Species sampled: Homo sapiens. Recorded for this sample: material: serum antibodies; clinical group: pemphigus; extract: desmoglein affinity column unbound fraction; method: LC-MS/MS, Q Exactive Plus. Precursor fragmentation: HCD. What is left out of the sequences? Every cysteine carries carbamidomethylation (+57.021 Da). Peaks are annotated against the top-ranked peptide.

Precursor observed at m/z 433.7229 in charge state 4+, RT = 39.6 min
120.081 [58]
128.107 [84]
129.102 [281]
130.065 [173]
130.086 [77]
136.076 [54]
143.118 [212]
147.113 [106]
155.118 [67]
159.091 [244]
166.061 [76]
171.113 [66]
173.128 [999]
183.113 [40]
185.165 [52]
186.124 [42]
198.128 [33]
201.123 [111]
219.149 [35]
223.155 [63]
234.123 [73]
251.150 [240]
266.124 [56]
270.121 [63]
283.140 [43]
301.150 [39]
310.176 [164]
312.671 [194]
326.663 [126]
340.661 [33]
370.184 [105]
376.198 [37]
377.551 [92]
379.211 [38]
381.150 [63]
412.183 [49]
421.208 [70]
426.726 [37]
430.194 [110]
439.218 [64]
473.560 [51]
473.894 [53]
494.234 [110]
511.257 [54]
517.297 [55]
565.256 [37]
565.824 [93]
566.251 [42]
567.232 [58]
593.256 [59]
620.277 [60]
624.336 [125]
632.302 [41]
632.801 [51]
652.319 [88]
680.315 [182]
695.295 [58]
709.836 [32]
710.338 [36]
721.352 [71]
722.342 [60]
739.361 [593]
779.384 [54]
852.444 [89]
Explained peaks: y1 at 147.113, y2 at 310.176, y3 at 439.218, y5 at 624.336, y5++ at 312.671, y6 at 739.361, y6++ at 370.184, y7 at 852.444, y7++ at 426.726, y11++ at 709.836, y11+++ at 473.560, y12+++ at 511.257, b2 at 201.123, y1-H2O at 129.102, y1-NH3 at 130.086, y3-H2O at 421.208, y6-H2O at 721.352, y6-NH3 at 722.342, y10-H2O++ at 632.302, y10-NH3++ at 632.801, b2-H2O at 183.113, a2 at 173.128, int GK at 186.124, int LH-CO at 223.155, int LH at 251.150, int HQ at 266.124, int N(deam)GK at 301.150, int LHQ at 379.211, int HQD at 381.150, int N(deam)GKE at 430.194, int LHQD at 494.234, int HQDW at 567.232, imm. Y at 136.076, imm. W at 159.091, y11+++ 13C at 473.894, y11++ 13C at 710.338
Interpretation: TVLHQDWLN(deam)GKEYK
Confidence in the match: very high
Modifications: deamidation on N9
Calculated mass: 1730.8628 Da
Intensity explained: 69%
Bond coverage: 8 of 13
Measured neutral mass: 1730.862 Da